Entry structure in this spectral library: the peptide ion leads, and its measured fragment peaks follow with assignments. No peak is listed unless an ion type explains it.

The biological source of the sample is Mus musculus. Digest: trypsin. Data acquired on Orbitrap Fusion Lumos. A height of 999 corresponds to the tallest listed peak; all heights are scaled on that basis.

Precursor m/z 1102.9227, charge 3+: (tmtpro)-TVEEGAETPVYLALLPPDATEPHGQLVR
136.075 86 Y immonium
169.133 142 int(PV-CO)
175.118 42 y1
197.128 161 int(PV)
213.086 51 int(PD)
249.159 45 int(YL-CO)
277.154 47 int(YL)
284.123 48 int(PDA)
298.173 51 int(TPV)
305.214 54 tag ion
360.191 130 int(PVY)
406.261 50 b1
505.330 69 b2
572.351 53 y5
611.266 46 int(PPDATE)
634.372 144 b3
763.414 152 b4
806.461 388 y7
820.435 338 b5
891.472 365 b6
935.503 45 y8
1002.504 45 b7-H2O
1020.515 510 b7
1036.550 45 y9
1093.568 42 a8
1107.588 272 y10
1121.562 833 b8
1200.605 91 b9-H2O
1222.614 119 y11
1299.673 75 b10-H2O
1317.683 140 b10
1319.668 199 y12
1399.697 78 y13-NH3
1416.719 999 y13
1480.748 51 b11
1529.802 56 y14
Estimated probability: 0.99

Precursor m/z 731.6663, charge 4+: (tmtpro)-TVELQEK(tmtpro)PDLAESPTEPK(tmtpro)
213.086 151 int(PD)
305.214 283 tag ion
406.261 86 b1
451.319 540 y1
505.329 94 b2
548.371 999 y2
562.350 92 int(EK(tmtpro))
634.372 280 b3
747.455 85 b4
778.461 66 y4
875.513 173 b5
1004.556 87 b6
1408.863 128 a7
1436.857 473 b7
1648.936 235 b9
1762.024 108 b10
Estimated probability: 0.99

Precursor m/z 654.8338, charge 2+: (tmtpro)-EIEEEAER
158.092 215 y1-NH3
175.118 999 y1
305.214 433 tag ion
358.172 103 y3-NH3
375.198 500 y3
434.257 363 b1
504.240 330 y4
547.340 192 b2
633.283 354 y5
676.383 334 b3
805.426 125 b4
875.409 107 y7
Estimated probability: 0.99

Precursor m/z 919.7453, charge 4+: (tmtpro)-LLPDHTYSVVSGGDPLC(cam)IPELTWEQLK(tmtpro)
136.075 156 Y immonium
159.091 168 W immonium
183.149 139 int(LP-CO)
199.107 135 int(PE-CO)
211.143 140 int(LP)
227.102 309 int(PE)
305.214 233 tag ion
340.186 151 int(IPE)
418.297 209 b1
451.319 943 y1
531.381 251 b2
564.403 380 y2
692.461 177 y3
743.460 246 b4
821.502 292 y4
880.518 266 b5
963.555 232 b6-H2O
981.566 322 b6
1007.581 149 y5
1108.630 114 y6
1126.619 165 b7-H2O
1144.628 182 b7
1213.651 736 b8-H2O
1231.661 484 b8
1302.735 123 a9
1312.719 599 b9-H2O
1330.729 241 b9
1429.796 398 b10
1447.805 187 y9
1498.820 141 b11-H2O
1727.890 175 b14-H2O
1745.897 999 b14
Estimated probability: 0.99

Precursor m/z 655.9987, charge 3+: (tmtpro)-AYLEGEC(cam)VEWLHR
110.071 198 H immonium
136.075 193 Y immonium
159.091 162 W immonium
175.119 367 y1
305.214 290 tag ion
312.177 186 y2
376.251 546 b1
425.261 156 y3
511.319 117 a2
539.314 999 b2
611.340 365 y4
624.402 107 a3
652.398 551 b3
740.382 541 y5
781.440 360 b4
838.460 154 b5
839.453 301 y6
967.502 200 b6
999.480 311 y7
1127.529 150 b7
1185.544 224 y9
Estimated probability: 0.99